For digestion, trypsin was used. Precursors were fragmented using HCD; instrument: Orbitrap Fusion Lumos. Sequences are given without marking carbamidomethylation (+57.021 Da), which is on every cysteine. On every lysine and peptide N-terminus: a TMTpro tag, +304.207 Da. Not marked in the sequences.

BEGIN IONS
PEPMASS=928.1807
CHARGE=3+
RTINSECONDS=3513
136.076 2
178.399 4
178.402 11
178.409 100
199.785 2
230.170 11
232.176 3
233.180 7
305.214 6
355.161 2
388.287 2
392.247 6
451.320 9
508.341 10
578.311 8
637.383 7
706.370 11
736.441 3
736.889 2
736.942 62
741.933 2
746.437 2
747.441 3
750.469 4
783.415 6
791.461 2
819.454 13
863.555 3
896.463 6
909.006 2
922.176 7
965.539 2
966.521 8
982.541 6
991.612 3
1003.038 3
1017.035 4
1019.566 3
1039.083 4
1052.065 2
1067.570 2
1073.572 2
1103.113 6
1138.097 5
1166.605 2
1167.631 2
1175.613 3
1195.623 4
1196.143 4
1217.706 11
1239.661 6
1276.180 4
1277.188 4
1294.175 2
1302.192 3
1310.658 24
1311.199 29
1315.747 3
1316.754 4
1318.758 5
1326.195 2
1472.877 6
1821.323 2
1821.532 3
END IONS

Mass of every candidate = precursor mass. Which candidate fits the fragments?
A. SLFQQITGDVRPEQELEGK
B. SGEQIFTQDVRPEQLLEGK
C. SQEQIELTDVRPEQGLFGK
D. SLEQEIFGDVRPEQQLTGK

B, peptide SGEQIFTQDVRPEQLLEGK.

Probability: 99%
Peak annotations:
305.214 cleaved tag
355.161 int PEQ
392.247 b1
451.320 y1
508.341 y2
578.311 b3
637.383 y3
706.370 b4
736.942 y10++
750.469 y4
783.415 b11++
791.461 a5
819.454 b5
863.555 y5
896.463 b13++
909.006 y13++
922.176 p-H2O+++
966.521 b6
982.541 y14++
991.612 y6
1017.035 b15++
1039.083 y15++
1067.570 b7
1073.572 b16++
1103.113 y16++
1138.097 b17++
1166.605 b18++
1167.631 y17++
1195.623 b8
1196.143 y18++
1217.706 y8
1310.658 b9
1472.877 y10